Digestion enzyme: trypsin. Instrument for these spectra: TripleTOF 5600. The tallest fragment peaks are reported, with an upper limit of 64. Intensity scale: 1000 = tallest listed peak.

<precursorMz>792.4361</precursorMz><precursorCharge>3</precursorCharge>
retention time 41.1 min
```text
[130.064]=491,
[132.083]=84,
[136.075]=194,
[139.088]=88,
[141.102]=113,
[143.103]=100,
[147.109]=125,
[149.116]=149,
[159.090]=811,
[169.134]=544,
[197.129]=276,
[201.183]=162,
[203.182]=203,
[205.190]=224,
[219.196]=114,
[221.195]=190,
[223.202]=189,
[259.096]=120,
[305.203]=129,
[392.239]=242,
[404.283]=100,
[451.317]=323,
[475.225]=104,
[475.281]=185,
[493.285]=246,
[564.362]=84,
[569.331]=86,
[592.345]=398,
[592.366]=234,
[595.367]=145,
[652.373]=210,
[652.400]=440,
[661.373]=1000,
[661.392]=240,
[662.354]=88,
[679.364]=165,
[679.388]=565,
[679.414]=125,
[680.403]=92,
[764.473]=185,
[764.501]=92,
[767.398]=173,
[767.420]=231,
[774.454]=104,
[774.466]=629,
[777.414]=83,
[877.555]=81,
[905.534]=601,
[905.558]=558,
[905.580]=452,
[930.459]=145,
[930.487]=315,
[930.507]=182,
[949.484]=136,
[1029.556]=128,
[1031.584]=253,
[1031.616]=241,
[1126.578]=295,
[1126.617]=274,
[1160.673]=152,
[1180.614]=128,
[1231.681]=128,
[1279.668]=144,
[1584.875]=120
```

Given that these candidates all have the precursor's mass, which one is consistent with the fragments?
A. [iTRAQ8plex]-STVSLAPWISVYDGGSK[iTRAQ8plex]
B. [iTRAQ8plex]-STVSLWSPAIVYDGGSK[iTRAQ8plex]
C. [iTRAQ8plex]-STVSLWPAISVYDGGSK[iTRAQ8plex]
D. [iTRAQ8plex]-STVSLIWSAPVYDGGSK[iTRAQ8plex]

Chosen: D ([iTRAQ8plex]-STVSLIWSAPVYDGGSK[iTRAQ8plex]).

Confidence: very high
Ion assignments: imm(Y) at 136.08, imm(W) at 159.09, PV-CO internal at 169.13, PV internal at 197.13, b1 at 392.24, y1 at 451.32, b2-H2O at 475.28, b2 at 493.29, a3 at 564.36, b3 at 592.37, y3 at 595.37, y4 at 652.40, b4-H2O at 661.37, b4 at 679.39, y5 at 767.42, b5-H2O at 774.47, b6 at 905.56, y6 at 930.49, y7 at 1029.56, y8 at 1126.62, b8-H2O at 1160.67, y9-NH3 at 1180.61, b9-H2O at 1231.68